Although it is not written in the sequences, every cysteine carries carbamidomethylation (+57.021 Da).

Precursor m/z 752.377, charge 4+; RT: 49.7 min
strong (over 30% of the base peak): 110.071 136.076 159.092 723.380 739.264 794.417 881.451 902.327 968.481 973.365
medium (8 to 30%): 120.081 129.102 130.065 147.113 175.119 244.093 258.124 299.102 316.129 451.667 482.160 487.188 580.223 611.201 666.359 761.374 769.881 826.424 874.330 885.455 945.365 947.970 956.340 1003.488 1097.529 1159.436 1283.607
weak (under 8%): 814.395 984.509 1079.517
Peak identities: 110.071 [Imm-H], 129.102 [y1-18], 147.113 [y1], 761.374 [y12-17^2], 769.881 [y12^2], 814.395 [b7], 826.424 [y13^2], 881.451 [y14-18^2], 947.970 [y15^2], 984.509 [b9], 1003.488 [y16-17^2]
Proposed peptide: GKEEELQAVQDQLQQVQEERDEHLK
Reliability: very likely
PTMs: none; Measured neutral mass: 3005.479 Da

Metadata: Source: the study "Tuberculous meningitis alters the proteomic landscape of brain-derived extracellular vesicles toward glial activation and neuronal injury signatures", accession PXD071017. Species sampled: Oryctolagus cuniculus. The digest was prepared with trypsin. Spectra were acquired on Orbitrap Exploris 240.